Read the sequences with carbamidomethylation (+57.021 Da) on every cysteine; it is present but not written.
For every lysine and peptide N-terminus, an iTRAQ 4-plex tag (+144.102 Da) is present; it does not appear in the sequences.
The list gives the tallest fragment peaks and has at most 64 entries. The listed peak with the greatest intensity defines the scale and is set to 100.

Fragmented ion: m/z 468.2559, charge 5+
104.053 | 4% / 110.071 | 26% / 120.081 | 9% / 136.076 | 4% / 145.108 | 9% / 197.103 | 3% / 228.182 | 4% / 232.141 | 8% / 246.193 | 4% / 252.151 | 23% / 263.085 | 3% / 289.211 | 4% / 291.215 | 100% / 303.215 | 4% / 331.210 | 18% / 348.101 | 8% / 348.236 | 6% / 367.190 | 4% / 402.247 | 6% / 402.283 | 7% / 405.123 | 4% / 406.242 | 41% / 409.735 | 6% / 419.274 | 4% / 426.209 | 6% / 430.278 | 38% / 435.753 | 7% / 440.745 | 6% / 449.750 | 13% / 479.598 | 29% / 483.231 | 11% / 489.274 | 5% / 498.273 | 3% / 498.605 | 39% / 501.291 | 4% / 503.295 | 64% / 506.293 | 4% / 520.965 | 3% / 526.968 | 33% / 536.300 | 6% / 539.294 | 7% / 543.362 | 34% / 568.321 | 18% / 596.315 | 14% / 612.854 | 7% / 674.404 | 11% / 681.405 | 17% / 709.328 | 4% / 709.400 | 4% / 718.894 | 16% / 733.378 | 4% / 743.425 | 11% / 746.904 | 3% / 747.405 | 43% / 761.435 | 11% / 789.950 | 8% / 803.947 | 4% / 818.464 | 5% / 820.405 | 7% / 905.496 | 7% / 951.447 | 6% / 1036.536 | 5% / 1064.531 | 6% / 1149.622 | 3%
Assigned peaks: y1+ at 291.215 | y2+ at 406.242 | y3+ at 503.295 | y3++ at 252.151 | b1+ at 232.141 | b2+ at 331.210 | b3+ at 430.278 | b4+ at 543.362 | b5+ at 674.404 | b6+ at 761.435 | b7++ at 449.750 | b8++ at 506.293 | b10++ at 612.854 | b12++ at 718.894 | b12+++ at 479.598 | b13++ at 747.405 | b13+++ at 498.605 | b14++ at 803.947 | b14+++ at 536.300 | b6-H2O+ at 743.425 | b7-H2O++ at 440.745 | a2+ at 303.215 | a3+ at 402.283 | int(GRPD) at 426.209 | imm(M) at 104.053 | imm(H) at 110.071 | whole tag at 145.108
Proposed peptides:
1. SVVLMSHLGRPDGIPMPDK (90%)
Modifications: only the fixed ones | Formula: C97[13C]6H173N27[15N]2O28S2 | Backbone bonds with an ion: 15 of 18 | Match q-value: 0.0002 | Protein: Phosphoglycerate kinase 2 (Pgk2, P09041) | Location: 57-75 | Neutral mass: 2336.243 Da

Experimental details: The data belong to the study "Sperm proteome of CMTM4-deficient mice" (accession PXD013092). Sampled organism(s): Mus musculus. The sample: material: sperm; itraq mix: Cmtm4 knockout and wild type. The proteins had been digested by trypsin. Spectrometer: Q Exactive.